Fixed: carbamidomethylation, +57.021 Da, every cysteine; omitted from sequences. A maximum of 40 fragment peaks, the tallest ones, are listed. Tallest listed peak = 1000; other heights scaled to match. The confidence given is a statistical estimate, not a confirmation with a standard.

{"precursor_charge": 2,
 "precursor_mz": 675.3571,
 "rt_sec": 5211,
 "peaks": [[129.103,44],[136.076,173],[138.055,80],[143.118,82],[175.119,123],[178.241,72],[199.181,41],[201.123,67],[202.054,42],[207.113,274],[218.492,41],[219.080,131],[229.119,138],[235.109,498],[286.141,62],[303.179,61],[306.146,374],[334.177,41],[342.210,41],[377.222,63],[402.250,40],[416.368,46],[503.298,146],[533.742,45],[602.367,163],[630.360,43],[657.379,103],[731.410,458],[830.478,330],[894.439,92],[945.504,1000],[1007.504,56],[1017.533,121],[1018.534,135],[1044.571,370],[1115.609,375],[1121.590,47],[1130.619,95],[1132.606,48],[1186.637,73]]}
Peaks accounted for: 175.119: y1+ +R | 303.179: y2+ +Q | 402.250: y3+ +V | 503.298: y4+ +T | 602.367: y5+ +V | 731.410: y6+ +E | 830.478: y7+ +V | 945.504: y8+ +D | 1044.571: y9+ +V | 1115.609: y10+ +A | 1186.637: y11+ +A | 235.109: b2+ +YA | 306.146: b3+ +A | 207.113: a2+ | 201.123: VT internal | 229.119: VE internal | 286.141: AVD internal | 136.076: immonium Y
Likeliest peptide: YAAVDVEVTVQR
Posterior probability: 99%
Other candidates: none in contention
Modified residues: none
Formula: C59H96N16O20
Error: +0.7 ppm
Bond coverage: 11 of 11
Source protein: Actin-depolymerizing factor 2, isoform c (unc-60, Q07749)
Location: 69-80
Protein's organism: Caenorhabditis elegans
Residues the ladder does not order: none

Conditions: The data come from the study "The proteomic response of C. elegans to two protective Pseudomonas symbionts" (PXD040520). Sampled organism(s): Caenorhabditis elegans. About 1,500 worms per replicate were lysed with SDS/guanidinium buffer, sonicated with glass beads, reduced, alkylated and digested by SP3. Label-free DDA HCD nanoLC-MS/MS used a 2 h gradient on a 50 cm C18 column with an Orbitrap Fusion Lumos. Conditions of this sample: material: whole body; genotype: wild type; treatment: Escherichia coli OP50 (control); time: 12 h post L4 (young adult); medium: peptone-free medium plates. The digestion used trypsin. Fragment spectra were generated by HCD and measured on Orbitrap Fusion Lumos.